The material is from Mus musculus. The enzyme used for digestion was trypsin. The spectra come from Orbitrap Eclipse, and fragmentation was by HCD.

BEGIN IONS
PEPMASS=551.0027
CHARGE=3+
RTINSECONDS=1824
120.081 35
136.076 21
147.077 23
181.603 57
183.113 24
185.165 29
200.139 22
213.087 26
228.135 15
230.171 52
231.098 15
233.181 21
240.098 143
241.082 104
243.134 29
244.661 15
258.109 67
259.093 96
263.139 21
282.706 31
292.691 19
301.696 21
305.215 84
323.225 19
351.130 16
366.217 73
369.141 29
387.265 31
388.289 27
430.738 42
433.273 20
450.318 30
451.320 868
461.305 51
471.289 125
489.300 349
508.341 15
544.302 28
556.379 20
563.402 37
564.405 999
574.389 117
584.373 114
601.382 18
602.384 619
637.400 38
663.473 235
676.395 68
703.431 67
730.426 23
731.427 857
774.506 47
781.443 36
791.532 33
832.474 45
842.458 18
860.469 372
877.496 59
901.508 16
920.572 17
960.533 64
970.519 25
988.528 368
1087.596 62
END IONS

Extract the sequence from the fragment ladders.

The precursor has m/z 551.0027 and charge 3+, which gives a neutral mass of 1649.986 Da.

y series | from C-terminus | start H2O + H+ (19.018):
y1 451.320: +432.302 = K(+304.21)
y2 564.405: +113.085 = L/I
y3 663.473: +99.068 = V
y4 791.532: +128.059 = Q
y5 920.572: +129.040 = E
From: last y ion; to: whole peptide (MH+); difference: 730.42 = a gap (residues unknown)

b ladder from the N-terminus, baseline proton = 1.007:
b2 489.300: +488.293 = tentatively P + S, after taking off the terminal +304.21, order unknown
b3 602.384: +113.084 = L/I
b4 731.427: +129.043 = E
b5 860.469: +129.042 = E
b6 988.528: +128.059 = Q
b7 1087.596: +99.068 = V
Between the last b ion and the whole peptide (MH+ - H2O): 545.39 = tentatively K(+304.21) + L/I, order unknown

What the steps support is (488.293 Da)LEEQVLK[TMTpro]; they leave the rest open. Read L as L or I.

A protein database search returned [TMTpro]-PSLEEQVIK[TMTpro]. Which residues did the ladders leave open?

488.293 Da is [TMTpro]-PS, whose residues add up to 488.292.
Total: 1649.985 Da calculated, 1649.986 Da from the precursor.

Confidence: secure
Fragment assignments: y1 = 451.320, y2 = 564.405, y2++ = 282.706, y3 = 663.473, y4 = 791.532, y5 = 920.572, b2 = 489.300, b3 = 602.384, b4 = 731.427, b5 = 860.469, b6 = 988.528, b7 = 1087.596, y4-NH3 = 774.506, b2-H2O = 471.289, b3-H2O = 584.373, b5-H2O = 842.458, b6-H2O = 970.519, a2 = 461.305, a3 = 574.389, a4 = 703.431, a5 = 832.474, a6 = 960.533, internal QV-CO = 200.139, internal QV = 228.135, internal EE-CO = 231.098, internal EQ-H2O = 240.098, internal EE-H2O = 241.082, internal LE = 243.134, internal EQ = 258.109, internal EE = 259.093, cleaved tag = 305.215